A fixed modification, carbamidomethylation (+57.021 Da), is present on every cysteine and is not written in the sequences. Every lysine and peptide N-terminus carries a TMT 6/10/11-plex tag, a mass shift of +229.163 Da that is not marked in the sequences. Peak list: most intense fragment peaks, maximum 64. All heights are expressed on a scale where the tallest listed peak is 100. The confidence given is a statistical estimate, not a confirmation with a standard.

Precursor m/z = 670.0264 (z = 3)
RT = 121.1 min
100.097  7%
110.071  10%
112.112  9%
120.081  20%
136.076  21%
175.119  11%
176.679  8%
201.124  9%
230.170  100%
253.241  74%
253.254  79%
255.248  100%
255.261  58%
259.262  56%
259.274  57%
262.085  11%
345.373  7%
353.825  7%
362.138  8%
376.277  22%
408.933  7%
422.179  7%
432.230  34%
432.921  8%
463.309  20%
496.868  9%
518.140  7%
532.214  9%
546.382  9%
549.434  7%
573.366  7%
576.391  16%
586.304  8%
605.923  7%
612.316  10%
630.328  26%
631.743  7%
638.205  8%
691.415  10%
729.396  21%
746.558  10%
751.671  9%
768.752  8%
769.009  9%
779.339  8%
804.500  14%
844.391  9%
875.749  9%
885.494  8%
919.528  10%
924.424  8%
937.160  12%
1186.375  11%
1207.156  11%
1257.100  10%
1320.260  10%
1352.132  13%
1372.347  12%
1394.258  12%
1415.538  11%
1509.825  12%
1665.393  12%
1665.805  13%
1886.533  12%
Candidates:
1. SDPTVNM[+15.9949]VDIDLSK | 0.99
Modifications: oxidation on M7 | Formula: C80[13C]8H148N18[15N]2O30S | Theoretical neutral mass: 2007.0600 Da | Backbone bonds with an ion: 9 of 13 | Stretches of unproven order: S1-D2, P3-T4, N6-V8
Identified fragments:
- 230.170: cleaved tag
- 376.277: y1
- 432.230: b2
- 463.309: y2
- 576.391: y3
- 612.316: b4-H2O
- 630.328: b4
- 691.415: y4
- 729.396: b5
- 804.500: y5
- 919.528: y6

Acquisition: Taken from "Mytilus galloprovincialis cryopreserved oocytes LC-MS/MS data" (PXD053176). Organism: Mytilus galloprovincialis. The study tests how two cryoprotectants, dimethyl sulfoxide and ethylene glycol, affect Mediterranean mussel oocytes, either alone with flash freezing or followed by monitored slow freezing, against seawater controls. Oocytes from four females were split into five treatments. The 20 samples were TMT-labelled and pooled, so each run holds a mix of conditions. Protein extraction, acetone precipitation, TCEP reduction, iodoacetamide alkylation, trypsin digestion, TMT10plex labelling, multiplexing and pre-fractionation into 8 fractions; LC-ESI-MS/MS on an LTQ Orbitrap Elite. The sample: material: oocytes; multiplexed conditions: seawater control, DMSO 1.5 M, ethylene glycol 1.5 M, each cryoprotectant with flash freezing or monitored slow freezing; fraction: 3. The digest was prepared with trypsin. Instrument | LTQ Orbitrap Elite.